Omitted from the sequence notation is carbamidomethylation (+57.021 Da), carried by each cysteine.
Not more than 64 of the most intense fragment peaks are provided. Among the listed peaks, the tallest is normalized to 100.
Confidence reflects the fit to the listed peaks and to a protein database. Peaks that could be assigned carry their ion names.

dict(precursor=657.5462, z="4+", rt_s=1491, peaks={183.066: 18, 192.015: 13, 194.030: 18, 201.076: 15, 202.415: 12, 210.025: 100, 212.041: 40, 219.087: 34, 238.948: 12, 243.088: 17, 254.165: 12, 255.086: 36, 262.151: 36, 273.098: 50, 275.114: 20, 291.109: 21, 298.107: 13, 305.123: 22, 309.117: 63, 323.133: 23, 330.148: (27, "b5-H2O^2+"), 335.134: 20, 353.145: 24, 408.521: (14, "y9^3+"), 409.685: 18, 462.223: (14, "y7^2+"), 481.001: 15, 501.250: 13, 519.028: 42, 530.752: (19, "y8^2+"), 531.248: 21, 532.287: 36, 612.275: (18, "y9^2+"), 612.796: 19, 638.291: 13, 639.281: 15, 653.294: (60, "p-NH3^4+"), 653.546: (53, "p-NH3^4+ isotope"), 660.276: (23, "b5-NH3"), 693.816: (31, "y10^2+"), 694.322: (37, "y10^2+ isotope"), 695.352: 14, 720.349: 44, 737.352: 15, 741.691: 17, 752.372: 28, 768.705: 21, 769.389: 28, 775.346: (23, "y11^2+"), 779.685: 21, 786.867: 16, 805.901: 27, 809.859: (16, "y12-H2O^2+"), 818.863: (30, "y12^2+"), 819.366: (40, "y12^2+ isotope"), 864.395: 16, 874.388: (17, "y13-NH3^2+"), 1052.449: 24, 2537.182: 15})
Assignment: QYNRDWQSYYYHHPQDRDR 0.90
Modifications: none
Share of listed intensity explained: 28%
Bond coverage: 6 of 18
Order not fixed by the main ion series: Q1-Q7, H13-R19

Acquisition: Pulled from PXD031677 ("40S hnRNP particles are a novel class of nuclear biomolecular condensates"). In terms of species, the sample is from Homo sapiens. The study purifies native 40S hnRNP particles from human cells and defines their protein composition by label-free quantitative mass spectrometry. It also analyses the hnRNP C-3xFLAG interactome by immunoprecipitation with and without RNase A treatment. The digesting enzyme was trypsin.